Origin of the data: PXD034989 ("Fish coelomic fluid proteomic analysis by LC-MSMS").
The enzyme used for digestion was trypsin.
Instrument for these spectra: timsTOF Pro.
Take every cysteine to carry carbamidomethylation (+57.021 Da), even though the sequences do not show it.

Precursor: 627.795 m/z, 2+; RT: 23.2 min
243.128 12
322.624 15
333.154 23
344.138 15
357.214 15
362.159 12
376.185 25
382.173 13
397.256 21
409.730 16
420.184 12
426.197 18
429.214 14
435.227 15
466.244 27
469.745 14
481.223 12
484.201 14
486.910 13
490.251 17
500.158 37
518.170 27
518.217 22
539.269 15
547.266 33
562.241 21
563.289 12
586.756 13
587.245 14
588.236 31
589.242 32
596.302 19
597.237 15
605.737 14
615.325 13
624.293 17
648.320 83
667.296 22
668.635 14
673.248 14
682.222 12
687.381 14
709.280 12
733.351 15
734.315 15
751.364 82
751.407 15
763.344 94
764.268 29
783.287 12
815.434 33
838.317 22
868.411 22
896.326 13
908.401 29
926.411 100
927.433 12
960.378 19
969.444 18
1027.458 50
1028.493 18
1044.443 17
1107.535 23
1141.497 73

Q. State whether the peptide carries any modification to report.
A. No reportable modification.

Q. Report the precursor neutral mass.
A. M = (m/z − 1.00728) × 2 = 1253.575 Da.

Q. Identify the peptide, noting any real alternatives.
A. LNTYDTGDEVK
Confidence: 0.99

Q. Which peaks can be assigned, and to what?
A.
  490.251 y4+
  547.266 y5+
  648.320 y6+
  763.344 y7+
  382.173 y7++
  926.411 y8+
  1027.458 y9+
  1141.497 y10+
  357.214 y3-H2O+
  908.401 y8-H2O+
  562.241 y10-H2O++